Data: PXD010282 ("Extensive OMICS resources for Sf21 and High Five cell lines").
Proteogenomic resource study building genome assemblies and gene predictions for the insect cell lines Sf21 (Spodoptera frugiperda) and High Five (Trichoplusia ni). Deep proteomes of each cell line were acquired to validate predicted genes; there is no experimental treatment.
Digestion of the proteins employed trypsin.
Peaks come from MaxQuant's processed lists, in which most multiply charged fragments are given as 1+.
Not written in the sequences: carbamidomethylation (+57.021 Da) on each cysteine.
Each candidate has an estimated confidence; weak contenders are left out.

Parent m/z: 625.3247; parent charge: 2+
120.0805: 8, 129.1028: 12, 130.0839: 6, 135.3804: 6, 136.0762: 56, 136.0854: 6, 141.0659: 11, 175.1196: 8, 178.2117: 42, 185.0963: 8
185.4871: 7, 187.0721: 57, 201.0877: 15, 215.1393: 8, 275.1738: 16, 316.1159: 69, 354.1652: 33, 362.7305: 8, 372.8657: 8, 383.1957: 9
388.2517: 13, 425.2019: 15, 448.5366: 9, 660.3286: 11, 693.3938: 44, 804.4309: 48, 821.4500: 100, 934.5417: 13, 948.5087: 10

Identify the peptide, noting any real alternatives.
ADEIQSAFIQK
Estimated confidence: 99%

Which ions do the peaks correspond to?
imm(F) (120.0805), y1-18 (129.1028), y1-17 (130.0839), b2 (187.0721), y2 (275.1738), b3 (316.1159), y3 (388.2517), y6 (693.3938), y7-17 (804.4309), y7 (821.4500), y8 (934.5417)

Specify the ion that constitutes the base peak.
mz=821.4500; ion=y7; description=the last 7 residues (QSAFIQK), charge 1+

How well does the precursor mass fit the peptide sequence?
The calculated m/z comes out at 625.3248, for an error of -0.1 ppm.

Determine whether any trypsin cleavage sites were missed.
Missed sites: 0.

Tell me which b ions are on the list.
b2 and b3.